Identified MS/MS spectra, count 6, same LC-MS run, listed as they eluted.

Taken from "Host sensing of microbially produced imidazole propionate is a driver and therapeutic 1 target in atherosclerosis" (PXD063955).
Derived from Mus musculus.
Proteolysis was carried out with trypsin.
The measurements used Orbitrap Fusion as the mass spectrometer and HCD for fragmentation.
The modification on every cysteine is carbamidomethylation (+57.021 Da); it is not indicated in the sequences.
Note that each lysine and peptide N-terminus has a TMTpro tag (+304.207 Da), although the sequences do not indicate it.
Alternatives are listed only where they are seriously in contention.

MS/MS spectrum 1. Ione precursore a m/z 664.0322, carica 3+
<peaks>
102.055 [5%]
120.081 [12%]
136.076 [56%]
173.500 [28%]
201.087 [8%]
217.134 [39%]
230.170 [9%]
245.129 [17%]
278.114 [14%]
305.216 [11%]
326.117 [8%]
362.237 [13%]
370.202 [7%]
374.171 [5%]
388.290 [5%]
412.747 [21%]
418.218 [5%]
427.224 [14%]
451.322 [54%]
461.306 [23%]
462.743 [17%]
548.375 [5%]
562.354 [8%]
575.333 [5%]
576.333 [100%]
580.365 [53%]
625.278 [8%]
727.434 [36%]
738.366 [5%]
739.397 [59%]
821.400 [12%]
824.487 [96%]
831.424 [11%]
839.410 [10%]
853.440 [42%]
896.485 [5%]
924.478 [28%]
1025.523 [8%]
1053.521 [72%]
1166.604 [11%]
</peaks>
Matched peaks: 451.322 (y1), 580.365 (y2), 727.434 (y3), 824.487 (y4), 412.747 (y4^2), 362.237 (b1), 461.306 (b2), 576.333 (b3), 739.397 (b4), 853.440 (b5), 924.478 (b6), 1053.521 (b7), 1166.604 (b8), 562.354 (y2-18), 896.485 (a6), 1025.523 (a7), 201.087 (int(AE)), 217.134 (int(PF-28)), 245.129 (int(PF)), 278.114 (int(YN)), 374.171 (int(PFE)), 102.055 (immonium E), 120.081 (immonium F), 136.076 (immonium Y), 305.216 (intact tag)
Leading candidate: GVDYNAEIPFEK
Probability correct: 99%
Formula: C79[13C]14H142N16[15N]4O27
Precursor mass error: +2.2 ppm

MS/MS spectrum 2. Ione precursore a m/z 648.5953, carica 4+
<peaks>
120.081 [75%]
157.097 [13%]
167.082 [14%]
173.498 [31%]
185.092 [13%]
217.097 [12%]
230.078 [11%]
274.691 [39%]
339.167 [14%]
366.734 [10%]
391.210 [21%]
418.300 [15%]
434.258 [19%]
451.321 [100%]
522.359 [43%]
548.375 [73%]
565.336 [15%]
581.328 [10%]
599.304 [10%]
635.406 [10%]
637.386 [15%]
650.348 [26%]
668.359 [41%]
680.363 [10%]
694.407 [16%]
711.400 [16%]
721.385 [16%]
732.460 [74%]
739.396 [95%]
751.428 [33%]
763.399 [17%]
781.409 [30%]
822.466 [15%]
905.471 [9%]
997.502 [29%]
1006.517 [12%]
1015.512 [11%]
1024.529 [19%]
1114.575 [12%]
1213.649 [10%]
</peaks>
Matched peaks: 451.321 (y1), 522.359 (y2), 637.386 (y3), 694.407 (y4), 751.428 (y5), 822.466 (y6), 434.258 (b1), 581.328 (b2), 668.359 (b3), 739.396 (b4), 1024.529 (b7), 997.502 (y18-17^2), 650.348 (b3-18), 721.385 (b4-18), 905.471 (b6-18), 1006.517 (b7-18), 711.400 (a4), 157.097 (int(PS-28)), 167.082 (int(PS-18)), 185.092 (int(PS)), 230.078 (int(GGD)), 599.304 (int(PTGTLE)), 120.081 (immonium F)
Leading candidate: EFSAPSTPTGTLEFAGGDAK
Probability correct: 99%
Formula: C103[13C]14H181N23[15N]4O38
Precursor mass error: +4.2 ppm

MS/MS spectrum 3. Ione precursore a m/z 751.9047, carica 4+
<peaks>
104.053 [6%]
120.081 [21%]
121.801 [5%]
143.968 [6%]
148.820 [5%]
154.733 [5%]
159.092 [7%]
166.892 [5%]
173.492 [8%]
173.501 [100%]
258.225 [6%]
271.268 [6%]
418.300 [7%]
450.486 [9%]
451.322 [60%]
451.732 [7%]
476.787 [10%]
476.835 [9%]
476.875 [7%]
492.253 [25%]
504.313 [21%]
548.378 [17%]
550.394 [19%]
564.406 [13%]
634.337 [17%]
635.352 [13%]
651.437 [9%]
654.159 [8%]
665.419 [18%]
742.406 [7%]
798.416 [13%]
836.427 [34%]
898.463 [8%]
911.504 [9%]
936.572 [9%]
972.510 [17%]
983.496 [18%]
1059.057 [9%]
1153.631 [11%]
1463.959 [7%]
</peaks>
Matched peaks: 451.322 (y1), 550.394 (y2), 665.419 (y3), 936.572 (y6), 504.313 (b2), 635.352 (b3), 836.427 (b5), 983.496 (b6), 104.053 (immonium M), 120.081 (immonium F)
Leading candidate: AQMSNFLASTTNQQEIASLDVK
Probability correct: 90%
Formula: C117[13C]14H216N30[15N]4O43S
Precursor mass error: +2.1 ppm

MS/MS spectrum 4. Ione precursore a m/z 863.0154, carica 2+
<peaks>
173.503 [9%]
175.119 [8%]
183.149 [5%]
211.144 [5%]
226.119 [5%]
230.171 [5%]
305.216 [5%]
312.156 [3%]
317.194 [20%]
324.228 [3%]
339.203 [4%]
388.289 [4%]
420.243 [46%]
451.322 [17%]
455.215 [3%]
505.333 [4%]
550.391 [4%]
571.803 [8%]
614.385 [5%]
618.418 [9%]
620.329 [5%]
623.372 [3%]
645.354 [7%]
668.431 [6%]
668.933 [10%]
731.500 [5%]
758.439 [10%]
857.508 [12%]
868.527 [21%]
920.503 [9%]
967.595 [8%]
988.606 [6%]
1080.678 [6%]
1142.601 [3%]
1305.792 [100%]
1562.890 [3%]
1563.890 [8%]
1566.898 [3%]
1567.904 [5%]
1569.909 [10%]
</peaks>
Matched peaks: 175.119 (y1), 317.194 (y3), 868.527 (y8), 967.595 (y9), 1080.678 (y10), 1305.792 (y12), 420.243 (b1), 645.354 (b3), 758.439 (b4), 857.508 (b5), 183.149 (int(PI-28)), 211.144 (int(PI)), 226.119 (int(PQ)), 324.228 (int(PIL)), 339.203 (int(PQL)), 305.216 (intact tag)
Leading candidate: DPQLVPILIDAAR
Probability correct: 99%
Formula: C72[13C]7H134N18[15N]2O22
Precursor mass error: +0.3 ppm

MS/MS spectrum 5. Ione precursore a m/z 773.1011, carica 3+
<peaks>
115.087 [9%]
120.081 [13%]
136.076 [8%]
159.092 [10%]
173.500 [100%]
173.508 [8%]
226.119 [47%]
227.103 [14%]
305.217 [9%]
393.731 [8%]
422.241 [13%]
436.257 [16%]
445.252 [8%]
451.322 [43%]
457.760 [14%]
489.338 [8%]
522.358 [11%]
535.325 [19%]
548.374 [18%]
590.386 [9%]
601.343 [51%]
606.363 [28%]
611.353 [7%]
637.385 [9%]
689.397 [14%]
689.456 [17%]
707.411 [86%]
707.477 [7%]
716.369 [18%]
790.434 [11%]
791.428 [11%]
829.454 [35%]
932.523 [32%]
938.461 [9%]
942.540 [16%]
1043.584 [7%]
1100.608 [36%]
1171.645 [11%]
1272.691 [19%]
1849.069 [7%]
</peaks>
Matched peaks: 445.252 (y4), 601.343 (y6), 716.369 (y7), 829.454 (y8), 942.540 (y9), 1043.584 (y10), 1100.608 (y11), 1171.645 (y12), 1272.691 (y13), 436.257 (b1), 535.325 (b2), 606.363 (b3), 707.411 (b4), 932.523 (b6), 689.397 (b4-18), 226.119 (int(PQ)), 305.217 (intact tag)
Leading candidate: MVATPQITAGTILDGVNVGR
Probability correct: 99%
Formula: C94[13C]7H174N26[15N]2O31S
Precursor mass error: +0.8 ppm

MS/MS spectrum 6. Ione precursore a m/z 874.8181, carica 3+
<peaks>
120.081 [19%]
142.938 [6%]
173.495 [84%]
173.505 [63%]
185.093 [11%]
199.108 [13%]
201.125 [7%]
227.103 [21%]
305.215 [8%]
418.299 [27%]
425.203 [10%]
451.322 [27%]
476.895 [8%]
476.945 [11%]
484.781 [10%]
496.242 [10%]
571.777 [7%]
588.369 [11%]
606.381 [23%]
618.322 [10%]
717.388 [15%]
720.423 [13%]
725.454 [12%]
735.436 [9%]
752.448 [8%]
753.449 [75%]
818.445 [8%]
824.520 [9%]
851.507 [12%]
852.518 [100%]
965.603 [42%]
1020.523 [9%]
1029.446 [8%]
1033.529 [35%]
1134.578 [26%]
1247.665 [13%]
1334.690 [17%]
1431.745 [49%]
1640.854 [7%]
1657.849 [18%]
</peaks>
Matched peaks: 618.322 (y5), 717.388 (y6), 818.445 (y7), 1033.529 (y9), 1134.578 (y10), 1247.665 (y11), 1334.690 (y12), 1431.745 (y13), 1657.849 (y15), 418.299 (b1), 606.381 (b3), 753.449 (b4), 852.518 (b5), 965.603 (b6), 588.369 (b3-18), 735.436 (b4-18), 725.454 (a4), 824.520 (a5), 185.093 (int(PS)), 199.108 (int(PE-28)), 201.125 (int(SL)), 227.103 (int(PE)), 120.081 (immonium F), 305.215 (intact tag)
Leading candidate: ITSFVIPEPSLTSQTVQEVSR
Probability correct: 99%
Formula: C110[13C]7H193N27[15N]2O38
Precursor mass error: +3.3 ppm